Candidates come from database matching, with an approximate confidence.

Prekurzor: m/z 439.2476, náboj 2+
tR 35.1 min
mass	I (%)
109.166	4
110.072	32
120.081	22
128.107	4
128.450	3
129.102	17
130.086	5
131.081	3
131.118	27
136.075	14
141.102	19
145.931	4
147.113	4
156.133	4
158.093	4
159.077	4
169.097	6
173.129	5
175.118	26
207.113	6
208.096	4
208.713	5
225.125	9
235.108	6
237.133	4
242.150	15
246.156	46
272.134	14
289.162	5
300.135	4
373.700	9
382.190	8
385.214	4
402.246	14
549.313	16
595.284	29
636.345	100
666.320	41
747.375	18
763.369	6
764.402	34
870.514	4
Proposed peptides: {"IQSFINR": 0.99}
Calculated monoisotopic mass: 876.4818 Da
Precursor mass error: -1.3 ppm
Backbone bonds with an ion: 6 of 6
From protein: Vacuolar fusion protein CCZ1 homolog (CCZ1, P86791)
Protein positions: 206-212
Observed mass: 876.481 Da
Explained peaks: 175.118 [y(1)], 289.162 [y(2)], 402.246 [y(3)], 549.313 [y(4)], 636.345 [y(5)], 764.402 [y(6)], 242.150 [b(2)], 158.093 [y(1)-NH3], 272.134 [y(2)-NH3], 385.214 [y(3)-NH3], 747.375 [y(6)-NH3], 373.700 [y(6)-H2O^2], 225.125 [b(2)-NH3], 207.113 [internal SF-CO], 235.108 [internal SF], 120.081 [F immonium]

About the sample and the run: Source organism: Homo sapiens. Sample details: run type: fraction series; material: kidney cortex biopsy, pooled; fraction: gel slice 13. Digestion was done with trypsin. Acquisition was done on Q Exactive HF.